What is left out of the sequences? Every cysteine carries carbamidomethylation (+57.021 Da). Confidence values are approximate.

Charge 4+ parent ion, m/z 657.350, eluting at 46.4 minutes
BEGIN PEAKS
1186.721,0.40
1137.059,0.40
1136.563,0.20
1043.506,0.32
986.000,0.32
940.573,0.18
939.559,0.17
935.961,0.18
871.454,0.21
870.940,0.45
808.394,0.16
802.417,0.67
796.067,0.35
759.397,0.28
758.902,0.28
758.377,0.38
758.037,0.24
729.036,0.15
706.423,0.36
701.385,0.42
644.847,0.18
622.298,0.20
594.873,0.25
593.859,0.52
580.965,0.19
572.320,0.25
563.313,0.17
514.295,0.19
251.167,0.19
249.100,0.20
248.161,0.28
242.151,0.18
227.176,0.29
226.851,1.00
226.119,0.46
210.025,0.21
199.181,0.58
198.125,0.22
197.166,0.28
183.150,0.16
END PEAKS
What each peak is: 251.167 (y(4)²⁺), 563.313 (y(10)²⁺), 644.847 (y(11)²⁺ +Y), 701.385 (y(12)²⁺ +I), 758.902 (y(13)²⁺ +D), 802.417 (y(14)²⁺ +S), 870.940 (y(15)²⁺ +H), 580.965 (y(15)³⁺), 986.000 (y(17)²⁺ +TE), 1043.506 (y(18)²⁺ +D), 729.036 (y(19)³⁺ +V), 1136.563 (y(20)²⁺ +S), 758.037 (y(20)³⁺), 758.377 (y(20)³⁺ M+1), 759.397 (y(13)²⁺ M+1), 1137.059 (y(20)²⁺ M+1)
Leading candidate: KLISVDTEHSDIYLQNGPDRIGR [probable]
Elemental formula: C113H184N34O38
Monoisotopic mass: 2625.3511 Da
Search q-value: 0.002
Protein's organism: Equus caballus

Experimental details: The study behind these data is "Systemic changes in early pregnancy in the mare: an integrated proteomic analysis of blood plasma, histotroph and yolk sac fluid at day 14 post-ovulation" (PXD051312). Organism: Equus caballus. Conditions of this sample: health: non-pregnant; time: day 14 post-ovulation. Cleaved with trypsin. The peptide ions were fragmented by HCD.